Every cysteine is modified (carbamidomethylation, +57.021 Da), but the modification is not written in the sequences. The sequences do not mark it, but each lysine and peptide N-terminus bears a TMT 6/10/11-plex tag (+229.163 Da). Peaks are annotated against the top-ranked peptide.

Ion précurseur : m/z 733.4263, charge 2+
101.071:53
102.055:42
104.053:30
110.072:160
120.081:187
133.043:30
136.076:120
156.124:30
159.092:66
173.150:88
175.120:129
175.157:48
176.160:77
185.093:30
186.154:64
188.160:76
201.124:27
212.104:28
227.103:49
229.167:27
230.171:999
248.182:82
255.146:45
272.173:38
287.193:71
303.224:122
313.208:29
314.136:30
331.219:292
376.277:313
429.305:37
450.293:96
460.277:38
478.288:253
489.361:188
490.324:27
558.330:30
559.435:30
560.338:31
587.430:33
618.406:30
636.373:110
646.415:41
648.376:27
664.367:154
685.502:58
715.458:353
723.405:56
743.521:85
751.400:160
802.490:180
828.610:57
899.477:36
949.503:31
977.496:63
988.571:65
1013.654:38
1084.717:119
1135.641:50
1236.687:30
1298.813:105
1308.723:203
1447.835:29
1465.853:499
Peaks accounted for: 230.171 = whole tag | 1465.853 = precursor | 715.458 = y4 | 376.277 = y1 | 331.219 = b1 | 478.288 = b2 | 489.361 = y2 | 120.081 = Imm-F | 802.490 = y5 | 751.400 = b4 | 664.367 = b3 | 303.224 = a1 | 636.373 = a3 | 450.293 = a2 | 159.092 = Imm-W | 988.571 = y6 | 977.496 = b6 | 723.405 = a4 | 1135.641 = y7 | 227.103 = int PE | 102.055 = Imm-E | 460.277 = b2-H2O | 949.503 = a6 | 314.136 = int SPE | 618.406 = y3 | 185.093 = int SP
Rank 1: TFWSPELK
Probability: 99%
Modified residues: only the fixed ones; Error: -0.1 ppm; Matched intensity: 66%; Cleavages seen: 7 of 7; Observed mass: 1464.838 Da

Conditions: Sample organism: Homo sapiens. The sample: strain: iPSC line with NKX2-1 GFP and SFTPC tdTomato reporters; material: iPSC-derived alveolar epithelial type 2 cells; genotype: doxycycline-inducible KRAS G12D in AAVS1; extract: whole proteome; tmt mix: doxycycline vs vehicle. Digestion of the proteins employed trypsin. Instrument used: Q Exactive HF-X. Fragments with a clear isotope pattern were recalculated as singly charged ions.